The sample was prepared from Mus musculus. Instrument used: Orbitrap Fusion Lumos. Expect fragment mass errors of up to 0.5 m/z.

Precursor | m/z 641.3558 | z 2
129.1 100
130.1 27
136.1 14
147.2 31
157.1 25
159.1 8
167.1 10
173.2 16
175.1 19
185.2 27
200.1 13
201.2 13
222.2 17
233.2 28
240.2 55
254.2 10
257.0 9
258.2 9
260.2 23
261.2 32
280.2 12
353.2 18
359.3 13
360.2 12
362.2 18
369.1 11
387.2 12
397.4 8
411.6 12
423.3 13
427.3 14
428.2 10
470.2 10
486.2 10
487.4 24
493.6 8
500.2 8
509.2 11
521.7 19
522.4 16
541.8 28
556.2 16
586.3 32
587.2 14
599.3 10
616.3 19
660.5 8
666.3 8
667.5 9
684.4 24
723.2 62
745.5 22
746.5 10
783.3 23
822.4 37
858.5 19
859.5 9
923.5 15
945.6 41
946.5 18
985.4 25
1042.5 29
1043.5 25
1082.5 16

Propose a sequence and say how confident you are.
[-17.0265]-QKPSLEEQVIK - 99%

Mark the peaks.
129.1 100 y1-18
130.1 27 ?
136.1 14 ?
147.2 31 y1
157.1 25 ?
159.1 8 ?
167.1 10 ?
173.2 16 ?
175.1 19 ?
185.2 27 ?
200.1 13 ?
201.2 13 ?
222.2 17 b2-18
233.2 28 ?
240.2 55 b2
254.2 10 ?
257.0 9 ?
258.2 9 ?
260.2 23 y2
261.2 32 ?
280.2 12 ?
353.2 18 ?
359.3 13 y3
360.2 12 ?
362.2 18 ?
369.1 11 ?
387.2 12 ?
397.4 8 ?
411.6 12 ?
423.3 13 ?
427.3 14 ?
428.2 10 ?
470.2 10 ?
486.2 10 ?
487.4 24 y4
493.6 8 ?
500.2 8 ?
509.2 11 ?
521.7 19 ?
522.4 16 ?
541.8 28 ?
556.2 16 ?
586.3 32 y10(2+)
587.2 14 ?
599.3 10 ?
616.3 19 y5
660.5 8 ?
666.3 8 ?
667.5 9 ?
684.4 24 ?
723.2 62 ?
745.5 22 y6
746.5 10 y6 isotope
783.3 23 ?
822.4 37 ?
858.5 19 y7
859.5 9 y7 isotope
923.5 15 b8
945.6 41 y8
946.5 18 y8 isotope
985.4 25 ?
1042.5 29 y9
1043.5 25 y9 isotope
1082.5 16 ?

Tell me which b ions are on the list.
b2 and b8.

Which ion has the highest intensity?
That's y1-18 at m/z 129.1, in other words the last residue (K), charge 1+ after loss of water.

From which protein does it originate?
Kinectin (Ktn1, Q61595), residues 121 to 131.

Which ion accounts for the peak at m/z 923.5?
That peak, m/z 923.5, is b8: the first 8 residues (QKPSLEEQ), charge 1+.